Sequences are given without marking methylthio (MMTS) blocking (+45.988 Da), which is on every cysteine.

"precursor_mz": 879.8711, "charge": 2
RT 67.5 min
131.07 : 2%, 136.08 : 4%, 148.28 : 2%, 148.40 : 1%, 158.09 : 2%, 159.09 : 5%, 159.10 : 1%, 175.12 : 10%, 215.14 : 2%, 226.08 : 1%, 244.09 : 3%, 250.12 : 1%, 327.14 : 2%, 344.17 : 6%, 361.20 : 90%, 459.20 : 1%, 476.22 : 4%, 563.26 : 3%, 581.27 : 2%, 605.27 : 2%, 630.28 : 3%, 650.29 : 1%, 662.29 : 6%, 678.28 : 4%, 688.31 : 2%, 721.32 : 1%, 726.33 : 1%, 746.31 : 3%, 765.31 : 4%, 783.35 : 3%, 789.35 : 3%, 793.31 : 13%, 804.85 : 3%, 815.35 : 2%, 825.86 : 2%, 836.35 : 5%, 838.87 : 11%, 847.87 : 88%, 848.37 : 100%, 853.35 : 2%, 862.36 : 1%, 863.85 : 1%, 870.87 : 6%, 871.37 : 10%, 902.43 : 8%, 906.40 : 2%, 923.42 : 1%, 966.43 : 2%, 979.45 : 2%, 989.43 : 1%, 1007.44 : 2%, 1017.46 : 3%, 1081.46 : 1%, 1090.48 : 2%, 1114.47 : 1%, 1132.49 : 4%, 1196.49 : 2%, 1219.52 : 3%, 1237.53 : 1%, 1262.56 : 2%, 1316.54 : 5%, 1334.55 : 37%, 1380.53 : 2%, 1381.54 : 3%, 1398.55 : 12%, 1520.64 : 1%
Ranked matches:
1. ENYRDDLTM(+15.99)EDWR: firm
Monoisotopic mass: 1757.7315 Da; Error: -2.2 ppm; Share of listed intensity explained: 88%; Bond coverage: 11 of 12; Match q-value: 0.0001
Peak assignments: immonium Y at 136.08, y1-NH3 at 158.09, immonium W at 159.09, y1 at 175.12, b2-H2O at 226.08, b2 at 244.09, y2-NH3 at 344.17, y2 at 361.20, y3-NH3 at 459.20, y3 at 476.22, b4 at 563.26, y4 at 605.27, a5 at 650.29, b5 at 678.28, y5-CH4SO at 688.31, a6 at 765.31, y12-CH4SO²⁺ at 783.35, y6-CH4SO at 789.35, b6 at 793.31, y12²⁺ at 815.35, precursor-CH4SO²⁺ at 847.87, precursor-CH4SO²⁺ iso1 at 848.37, y6 at 853.35, precursor-H2O²⁺ at 870.87, precursor-NH3²⁺ at 871.37, y7-CH4SO at 902.43, b7 at 906.40, y7 at 966.43, a8 at 979.45, b8-H2O at 989.43, b8 at 1007.44, y8-CH4SO at 1017.46, y8 at 1081.46, b9-CH4SO at 1090.48, y9-CH4SO at 1132.49, y9 at 1196.49, b10-CH4SO at 1219.52, b11-CH4SO at 1334.55, b11-H2O at 1380.53, b11 at 1398.55

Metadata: Biological source: Marchantia polymorpha. The protease used was trypsin. Spectra were acquired by HCD fragmentation; the instrument was Orbitrap Exploris 480.